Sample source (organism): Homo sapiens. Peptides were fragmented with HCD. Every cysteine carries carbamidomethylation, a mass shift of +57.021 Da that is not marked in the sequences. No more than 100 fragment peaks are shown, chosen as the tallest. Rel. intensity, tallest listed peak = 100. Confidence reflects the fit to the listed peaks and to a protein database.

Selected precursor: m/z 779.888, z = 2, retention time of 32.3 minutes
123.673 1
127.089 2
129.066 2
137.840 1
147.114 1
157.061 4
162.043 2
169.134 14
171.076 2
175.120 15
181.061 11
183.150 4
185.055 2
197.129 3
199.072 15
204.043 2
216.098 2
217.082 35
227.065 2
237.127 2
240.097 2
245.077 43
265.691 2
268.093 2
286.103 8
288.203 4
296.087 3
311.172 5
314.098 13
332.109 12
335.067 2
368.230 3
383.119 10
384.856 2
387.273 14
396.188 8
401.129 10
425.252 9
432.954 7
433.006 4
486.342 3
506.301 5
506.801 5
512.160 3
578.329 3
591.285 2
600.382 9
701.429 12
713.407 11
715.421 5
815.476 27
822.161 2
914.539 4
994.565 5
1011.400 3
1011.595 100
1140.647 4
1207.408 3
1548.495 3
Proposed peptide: DESSEPVNTNVVLR, probability 99%
PTMs: none
Chemical formula: C64H107N19O26
Intensity explained: 70%
Species: Homo sapiens
Measured neutral mass: 1557.761 Da
Peaks accounted for: 169.134 internal PV-CO; 175.120 y1; 197.129 internal PV; 216.098 internal NT; 217.082 a2; 227.065 b2-H2O; 245.077 b2; 288.203 y2; 311.172 internal PVN; 314.098 b3-H2O; 332.109 b3; 387.273 y3; 401.129 b4-H2O; 486.342 y4; 506.301 y9^2; 506.801 y9^2 iso1; 600.382 y5; 701.429 y6; 815.476 y7; 914.539 y8; 994.565 y9-NH3; 1011.595 y9; 1140.647 y10